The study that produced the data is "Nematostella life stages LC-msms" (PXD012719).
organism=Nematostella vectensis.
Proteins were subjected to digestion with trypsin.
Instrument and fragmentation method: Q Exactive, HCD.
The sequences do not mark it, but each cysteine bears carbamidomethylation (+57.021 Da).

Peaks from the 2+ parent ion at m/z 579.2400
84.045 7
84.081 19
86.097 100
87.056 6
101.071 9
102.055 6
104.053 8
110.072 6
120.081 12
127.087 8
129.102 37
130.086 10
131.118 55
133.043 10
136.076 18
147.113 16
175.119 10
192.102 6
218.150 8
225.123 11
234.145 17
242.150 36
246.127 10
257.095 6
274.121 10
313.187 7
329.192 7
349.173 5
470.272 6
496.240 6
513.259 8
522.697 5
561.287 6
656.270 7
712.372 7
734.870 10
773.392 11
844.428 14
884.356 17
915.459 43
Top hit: LCNNCFDSK 99%
Modified residues: only the fixed ones | Chemical formula: C46H72N14O17S2 | Share of listed intensity explained: 48% | Cleavages seen: 7 of 8 | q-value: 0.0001 | Precursor neutral mass: 1156.465 Da
Explained peaks: immonium K-17 84.081, immonium L/I 86.097, immonium N 87.056, immonium F 120.081, y1-18 129.102, y1-17 130.086, immonium C(cam) 133.043, y1 147.113, y2 234.145, a2 246.127, b2 274.121, y3 349.173, y4 496.240, y8(2+) 522.697, y5 656.270, y7 884.356